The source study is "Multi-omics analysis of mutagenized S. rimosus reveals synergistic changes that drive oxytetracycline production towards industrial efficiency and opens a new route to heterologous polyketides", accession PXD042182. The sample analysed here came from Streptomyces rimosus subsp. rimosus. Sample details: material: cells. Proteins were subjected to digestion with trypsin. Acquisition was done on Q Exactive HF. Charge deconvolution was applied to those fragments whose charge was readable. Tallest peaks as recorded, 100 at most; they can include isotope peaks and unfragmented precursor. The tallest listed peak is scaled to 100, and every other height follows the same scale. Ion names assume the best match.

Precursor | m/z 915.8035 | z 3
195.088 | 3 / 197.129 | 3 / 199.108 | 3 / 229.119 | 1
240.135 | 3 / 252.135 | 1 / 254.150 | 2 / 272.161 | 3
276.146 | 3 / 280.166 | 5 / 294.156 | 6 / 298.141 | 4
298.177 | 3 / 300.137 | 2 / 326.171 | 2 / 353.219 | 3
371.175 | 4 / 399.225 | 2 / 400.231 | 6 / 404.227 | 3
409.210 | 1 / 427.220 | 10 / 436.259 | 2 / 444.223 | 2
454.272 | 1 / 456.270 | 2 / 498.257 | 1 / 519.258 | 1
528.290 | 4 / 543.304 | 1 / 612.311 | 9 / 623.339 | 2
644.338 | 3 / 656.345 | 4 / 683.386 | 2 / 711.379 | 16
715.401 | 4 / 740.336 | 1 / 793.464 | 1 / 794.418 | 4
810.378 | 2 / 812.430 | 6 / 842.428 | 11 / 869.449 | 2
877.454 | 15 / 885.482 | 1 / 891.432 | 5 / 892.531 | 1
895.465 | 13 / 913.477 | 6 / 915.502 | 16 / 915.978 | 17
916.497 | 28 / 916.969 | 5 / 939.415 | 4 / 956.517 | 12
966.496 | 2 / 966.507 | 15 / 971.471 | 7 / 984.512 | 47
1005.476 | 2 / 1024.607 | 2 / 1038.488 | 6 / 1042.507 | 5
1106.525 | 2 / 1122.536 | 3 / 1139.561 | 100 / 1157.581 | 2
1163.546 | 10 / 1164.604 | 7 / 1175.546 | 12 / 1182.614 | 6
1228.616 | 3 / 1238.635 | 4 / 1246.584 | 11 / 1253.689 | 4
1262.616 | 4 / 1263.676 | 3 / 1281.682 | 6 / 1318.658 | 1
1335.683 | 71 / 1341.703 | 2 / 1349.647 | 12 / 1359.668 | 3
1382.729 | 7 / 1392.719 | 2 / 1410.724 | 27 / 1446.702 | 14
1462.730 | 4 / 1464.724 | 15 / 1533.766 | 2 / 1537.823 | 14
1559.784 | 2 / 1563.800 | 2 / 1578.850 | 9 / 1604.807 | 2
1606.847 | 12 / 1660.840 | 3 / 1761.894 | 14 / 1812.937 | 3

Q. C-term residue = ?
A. Arginine, i.e. R.

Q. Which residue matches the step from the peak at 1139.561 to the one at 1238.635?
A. Between the peaks lies a gap of 99.074, matching valine (V), for which the residue mass is 99.068.

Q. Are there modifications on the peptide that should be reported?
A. No, nothing to report.

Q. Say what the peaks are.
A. 400.231 [y4] | 528.290 [y5 +Q] | 656.345 [y6 +Q] | 842.428 [y7 +W] | 971.471 [y8 +E] | 1042.507 [y9 +A] | 1139.561 [y10 +P] | 1238.635 [y11 +V] | 1335.683 [y12 +P] | 1464.724 [y13 +E] | 1563.800 [y14 +V] | 1761.894 [y16 +PT] | 444.223 [b4] | 612.311 [b6 +PA] | 711.379 [b7 +V] | 812.430 [b8 +T] | 913.477 [b9 +T] | 984.512 [b10 +A] | 1182.614 [b12 +PT] | 1281.682 [b13 +V] | 1410.724 [b14 +E] | 1606.847 [b16 +PV] | 1122.536 [y10-17] | 1318.658 [y12-17] | 1446.702 [y13-18] | 794.418 [b8-18] | 895.465 [b9-18] | 966.496 [b10-18] | 1164.604 [b12-18] | 1263.676 [b13-18] | 1392.719 [b14-18] | 683.386 [a7] | 885.482 [a9] | 956.517 [a10] | 1253.689 [a13] | 1382.729 [a14] | 1578.850 [a16] | 197.129 [internal PV] | 199.108 [internal PT] | 229.119 [internal VE] | 254.150 [internal AVT-18] | 272.161 [internal AVT] | 280.166 [internal PTV-18] | 298.141 [internal PAE] | 298.177 [internal PTV] | 326.171 [internal VEP] | 427.220 [internal PTVE] | 623.339 [internal PTVEPV] | 740.336 [internal PAEWQQ]

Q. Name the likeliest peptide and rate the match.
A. RAESPAVTTAPTVEPVPAEWQQGPAR
How sure: firm, 99%